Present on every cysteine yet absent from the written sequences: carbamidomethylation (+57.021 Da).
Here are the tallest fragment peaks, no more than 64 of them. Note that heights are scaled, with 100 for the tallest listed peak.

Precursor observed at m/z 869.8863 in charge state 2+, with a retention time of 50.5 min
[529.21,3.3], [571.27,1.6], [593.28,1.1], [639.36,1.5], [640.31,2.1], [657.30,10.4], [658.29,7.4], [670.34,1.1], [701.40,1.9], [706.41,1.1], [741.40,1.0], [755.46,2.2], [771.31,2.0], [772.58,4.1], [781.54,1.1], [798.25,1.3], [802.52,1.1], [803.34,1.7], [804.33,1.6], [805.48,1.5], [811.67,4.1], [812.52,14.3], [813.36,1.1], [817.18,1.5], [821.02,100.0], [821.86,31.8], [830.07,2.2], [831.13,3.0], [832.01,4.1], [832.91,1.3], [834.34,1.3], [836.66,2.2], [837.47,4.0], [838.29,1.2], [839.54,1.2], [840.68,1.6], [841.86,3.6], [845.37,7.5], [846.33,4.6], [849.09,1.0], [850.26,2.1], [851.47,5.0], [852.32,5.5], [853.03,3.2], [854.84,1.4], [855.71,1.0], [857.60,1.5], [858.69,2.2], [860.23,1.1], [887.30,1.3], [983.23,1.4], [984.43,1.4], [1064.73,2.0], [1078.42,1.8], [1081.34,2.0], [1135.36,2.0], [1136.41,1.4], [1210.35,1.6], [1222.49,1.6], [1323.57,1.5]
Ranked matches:
* LERGDVS[+79.9663]EDEPSLGR, 0.99
Modifications: phosphorylation on S7
Chemical formula: C67H112N21O31P
Calculated monoisotopic mass: 1737.7571 Da
Backbone bonds with an ion: 2 of 14
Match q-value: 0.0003
Protein: mRNA cap guanine-N(7) methyltransferase (Rnmt, Q9D0L8)
Location: 94-108
Neutral mass: 1737.758 Da
What each peak is: 821.02: precursor-H3PO4^2+, 837.47: b7, 529.21: y5, 755.46: y7-H2O, 640.31: y6-H2O, 838.29: b7 isotope

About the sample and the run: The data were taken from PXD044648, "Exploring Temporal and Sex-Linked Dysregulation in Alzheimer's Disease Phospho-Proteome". The origin of the sample is Mus musculus. Conditions of this sample: material: hippocampus; time: 9 months of age; extract: TiO2-enriched phosphopeptides. Digestion was done with trypsin. Run on LTQ Orbitrap Elite, fragmented with CID. Fragment m/z values are accurate only to about 0.5.